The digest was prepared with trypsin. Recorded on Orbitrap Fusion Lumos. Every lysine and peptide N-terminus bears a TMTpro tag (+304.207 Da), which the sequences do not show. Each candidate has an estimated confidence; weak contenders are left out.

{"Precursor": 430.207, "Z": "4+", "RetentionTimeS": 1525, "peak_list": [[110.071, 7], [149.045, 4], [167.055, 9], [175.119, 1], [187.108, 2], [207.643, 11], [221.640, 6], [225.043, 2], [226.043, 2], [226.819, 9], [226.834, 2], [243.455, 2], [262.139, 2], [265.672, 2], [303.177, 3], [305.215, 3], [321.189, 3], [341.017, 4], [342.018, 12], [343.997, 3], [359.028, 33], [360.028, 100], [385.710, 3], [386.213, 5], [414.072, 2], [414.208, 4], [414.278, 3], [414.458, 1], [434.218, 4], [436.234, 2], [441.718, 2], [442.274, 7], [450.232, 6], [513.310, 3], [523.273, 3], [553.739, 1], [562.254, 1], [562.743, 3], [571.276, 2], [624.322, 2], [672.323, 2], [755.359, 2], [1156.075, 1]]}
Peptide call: HAQEEM[+15.9949]THMQR 0.99
Mods: oxidation on M6
Calculated mass: 1716.7997 Da
Explained intensity: 22%
Bond coverage: 10 of 10
Observed mass: 1716.799 Da
Order not fixed by the main ion series: none
Explained peaks:
175.119: y1
303.177: y2
434.218: y3
571.276: y4
672.323: y5
442.274: b1
221.640: b1 2+
513.310: b2
321.189: b3 2+
385.710: b4 2+
450.232: b5 2+
755.359: y6-CH4SO
441.718: b5-NH3 2+
414.278: a1
414.208: precursor-CH4SO 4+
110.071: immonium H
305.215: intact tag
414.458: precursor-CH4SO 4+ isotope